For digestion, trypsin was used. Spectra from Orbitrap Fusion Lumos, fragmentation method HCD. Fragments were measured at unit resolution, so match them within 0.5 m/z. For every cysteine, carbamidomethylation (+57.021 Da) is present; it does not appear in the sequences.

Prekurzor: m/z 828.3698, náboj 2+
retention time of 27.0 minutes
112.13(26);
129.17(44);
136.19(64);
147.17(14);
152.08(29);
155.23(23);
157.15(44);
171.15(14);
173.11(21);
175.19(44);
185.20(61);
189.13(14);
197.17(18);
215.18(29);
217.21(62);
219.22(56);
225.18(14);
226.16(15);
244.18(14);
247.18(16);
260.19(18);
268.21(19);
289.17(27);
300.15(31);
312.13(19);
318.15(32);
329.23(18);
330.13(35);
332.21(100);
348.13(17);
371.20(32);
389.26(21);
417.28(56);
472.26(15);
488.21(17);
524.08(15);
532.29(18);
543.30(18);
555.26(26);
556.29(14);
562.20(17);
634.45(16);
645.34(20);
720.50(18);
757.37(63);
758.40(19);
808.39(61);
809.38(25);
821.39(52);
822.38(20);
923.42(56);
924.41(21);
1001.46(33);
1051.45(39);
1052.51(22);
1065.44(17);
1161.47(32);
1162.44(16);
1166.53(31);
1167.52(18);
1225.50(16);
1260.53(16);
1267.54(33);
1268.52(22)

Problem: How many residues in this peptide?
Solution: Number of residues: 14.

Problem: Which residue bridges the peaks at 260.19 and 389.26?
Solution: Difference 129.07, in line with glutamate (E) (residue mass 129.04).

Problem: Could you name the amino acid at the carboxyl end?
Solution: Lysine [K].

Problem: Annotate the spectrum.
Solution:
  129.17 y1-H2O
  147.17 y1
  157.15 a2
  185.20 b2
  260.19 y2
  332.21 b3
  389.26 y3
  821.39 y7
  822.38 y7 iso1
  1001.46 b9-H2O
  1065.44 y9
  1225.50 y10
  1267.54 b11
  1268.52 b11 iso1

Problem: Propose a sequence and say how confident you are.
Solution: AIM[+15.9949]VCDEPSTM[+15.9949]ELK (very strong, 99%)

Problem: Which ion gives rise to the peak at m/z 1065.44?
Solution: The annotation at m/z 1065.44 is y9, which stands for the last 9 residues (DEPSTMELK), charge 1+.

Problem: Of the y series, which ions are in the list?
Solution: y1, y2, y3, y7, y9 and y10.

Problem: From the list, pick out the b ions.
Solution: b2, b3 and b11.

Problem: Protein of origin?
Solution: Glucosamine-6-phosphate deaminase (nagB, P0A760), residues 235 to 248.